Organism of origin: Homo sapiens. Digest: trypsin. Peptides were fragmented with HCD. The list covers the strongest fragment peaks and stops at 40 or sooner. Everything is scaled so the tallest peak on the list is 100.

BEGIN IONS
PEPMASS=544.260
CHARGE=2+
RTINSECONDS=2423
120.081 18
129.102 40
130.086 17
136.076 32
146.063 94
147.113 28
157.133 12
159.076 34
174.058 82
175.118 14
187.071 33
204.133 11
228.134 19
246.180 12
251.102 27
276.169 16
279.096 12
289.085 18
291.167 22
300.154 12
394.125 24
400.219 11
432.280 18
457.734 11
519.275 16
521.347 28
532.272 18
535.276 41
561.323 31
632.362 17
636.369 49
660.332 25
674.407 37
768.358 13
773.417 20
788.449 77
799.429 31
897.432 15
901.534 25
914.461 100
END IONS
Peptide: [Acetyl]-MDYDFKVK (confidence 99%)
Modified residues: acetylation on the N-terminus | Elemental formula: C50H74N10O15S | Theoretical neutral mass: 1086.5056 Da | Matched intensity: 57% | Protein: Cyclin-dependent kinase 8 (CDK8, P49336) | Precursor neutral mass: 1086.505 Da | Order taken from the database: F5-K6
Explained peaks: 914.46: y7; 146.06: a1; 174.06: b1; 636.37: y5; 129.10: y1-H2O; 136.08: Imm-Y; 799.43: y6; 147.11: y1; 521.35: y4; 251.10: internal-DY-CO; 394.13: internal-DYD; 120.08: Imm-F; 289.09: b2; 130.09: y1-NH3; 276.17: internal-FK; 897.43: y7-NH3; 246.18: y2; 279.10: internal-DY; 400.22: y6(2+); 457.73: y7(2+)